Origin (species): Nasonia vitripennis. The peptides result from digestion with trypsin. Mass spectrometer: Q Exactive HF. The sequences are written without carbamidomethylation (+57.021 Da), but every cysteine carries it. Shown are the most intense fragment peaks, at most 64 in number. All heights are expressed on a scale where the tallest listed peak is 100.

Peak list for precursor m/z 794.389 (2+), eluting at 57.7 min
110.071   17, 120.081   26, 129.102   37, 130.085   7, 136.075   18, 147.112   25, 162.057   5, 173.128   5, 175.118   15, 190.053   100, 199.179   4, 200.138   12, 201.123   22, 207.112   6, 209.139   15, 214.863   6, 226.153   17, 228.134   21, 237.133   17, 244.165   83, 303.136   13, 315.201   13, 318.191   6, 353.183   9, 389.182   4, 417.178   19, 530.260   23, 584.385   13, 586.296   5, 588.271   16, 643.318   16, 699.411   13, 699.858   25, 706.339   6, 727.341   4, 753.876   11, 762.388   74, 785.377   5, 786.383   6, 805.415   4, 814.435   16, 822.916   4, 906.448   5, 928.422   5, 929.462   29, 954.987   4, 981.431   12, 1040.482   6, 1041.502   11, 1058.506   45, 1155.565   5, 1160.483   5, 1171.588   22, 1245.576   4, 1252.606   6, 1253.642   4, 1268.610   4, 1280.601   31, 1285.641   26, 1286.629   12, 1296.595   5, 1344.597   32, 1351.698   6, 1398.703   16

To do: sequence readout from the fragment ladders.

The precursor ion at m/z 794.389 carries charge 2+, so its neutral mass is 1586.763 Da.

The y-ion series, read from the C-terminus, with a start of 19.018 (water plus a proton):
y1 147.112: +128.094 = K
y2 244.165: +97.053 = P
y3 315.201: +71.036 = A
y5 584.385: +269.184 = a gap that may be L/I + R (this step gives no order)
y6 699.411: +115.026 = D
y7 814.435: +115.024 = D
y8 929.462: +115.027 = D
y9 1058.506: +129.044 = E
y10 1171.588: +113.082 = L/I
y11 1285.641: +114.053 = N
Last y -> MH+ (whole peptide): 302.13 = residues left unassigned

Stepping through the b ions from the N-terminus, beginning from a proton (1.007):
b1 190.053: +189.046 = M(+15.99) with the terminal +42.01
b2 303.136: +113.083 = L/I
b3 417.178: +114.042 = N
b4 530.260: +113.082 = L/I
b ion 1160.483: +630.223 = residues left unassigned
b ion 1344.597: +184.114 = a gap that may be A + L/I (this step gives no order)
From the end of the b ladder to the whole peptide (MH+, less water): 225.16 = a gap that may be K + P (this step gives no order)

Across the two ladders, b 1160.483 to the complement of y 584.385: 156.09 = R
Across the two ladders, b 1160.483 to the complement of y 315.201: 113.09 = L/I

Peptide match [Acetyl]-M[Oxidation]LNLEDDDRIAPK; calc. mass 1586.761 Da. The ladders do not distinguish L from I.

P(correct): 0.99
Fragment ions:
  129.102 y1-H2O
  130.085 y1-NH3
  147.112 y1
  162.057 a1
  190.053 b1
  200.138 int. LN-CO
  226.153 y2-H2O
  228.134 int. LN
  244.165 y2
  303.136 b2
  315.201 y3
  389.182 a3
  417.178 b3
  530.260 b4
  584.385 y5
  586.296 y10++
  643.318 y11++
  699.411 y6
  699.858 y12++
  762.388 prec-CH4SO++
  785.377 prec-H2O++
  814.435 y7
  929.462 y8
  1040.482 y9-H2O
  1058.506 y9
  1160.483 b9
  1171.588 y10
  1268.610 y11-NH3
  1280.601 b11-CH4SO
  1285.641 y11
  1344.597 b11
  1398.703 y12